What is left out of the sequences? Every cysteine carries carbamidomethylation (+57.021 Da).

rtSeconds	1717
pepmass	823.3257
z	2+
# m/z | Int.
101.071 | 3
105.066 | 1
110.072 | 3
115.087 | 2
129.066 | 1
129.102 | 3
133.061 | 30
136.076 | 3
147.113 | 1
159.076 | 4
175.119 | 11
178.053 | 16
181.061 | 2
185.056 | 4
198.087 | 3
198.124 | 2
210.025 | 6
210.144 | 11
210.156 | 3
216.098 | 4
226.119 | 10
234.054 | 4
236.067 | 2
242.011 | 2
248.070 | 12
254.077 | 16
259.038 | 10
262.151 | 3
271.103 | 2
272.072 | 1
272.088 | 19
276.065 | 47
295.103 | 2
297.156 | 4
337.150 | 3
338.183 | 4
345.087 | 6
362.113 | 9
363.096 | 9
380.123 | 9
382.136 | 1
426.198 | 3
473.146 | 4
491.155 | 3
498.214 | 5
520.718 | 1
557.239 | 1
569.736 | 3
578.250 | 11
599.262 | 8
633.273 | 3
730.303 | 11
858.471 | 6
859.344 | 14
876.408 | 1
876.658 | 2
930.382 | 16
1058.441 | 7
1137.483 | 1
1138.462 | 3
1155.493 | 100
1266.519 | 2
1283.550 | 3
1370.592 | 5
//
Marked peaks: 175.119: y1 +R; 338.183: y2 +Y; 498.214: y3 +C; 599.262: y4 +T; 730.303: y5 +M; 859.344: y6 +E; 930.382: y7 +A; 1058.441: y8 +Q; 1155.493: y9 +P; 578.250: y9^2; 1283.550: y10 +Q; 1370.592: y11 +S; 276.065: b2 +DC; 363.096: b3 +S; 491.155: b4 +Q; 520.718: y8-H2O^2; 1137.483: y9-H2O; 1138.462: y9-NH3; 569.736: y9-NH3^2; 1266.519: y10-NH3; 633.273: y10-H2O^2; 345.087: b3-H2O; 473.146: b4-H2O; 248.070: a2; 198.087: SQ-H2O internal; 198.124: QP-CO internal; 216.098: SQ internal; 226.119: QP internal; 297.156: PQA internal; 426.198: PQAE internal; 557.239: PQAEM internal; 101.071: imm(Q); 136.076: imm(Y)
Ranked matches:
  DCSQPQAEMTCYR, 99%
Mods: only the fixed ones; Molecular formula: C64H100N20O25S3; Theoretical neutral mass: 1644.6331 Da; Mass error: +2.3 ppm; Intensity explained: 64%; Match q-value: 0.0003

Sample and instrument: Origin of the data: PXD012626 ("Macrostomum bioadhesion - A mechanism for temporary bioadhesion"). Species of origin: Macrostomum lignano. Sample details: strain: DV1; material: tail tissue; extract: deglycosylated. Proteins were proteolysed with trypsin. Peptides were fragmented with HCD and the spectra were recorded on Q Exactive.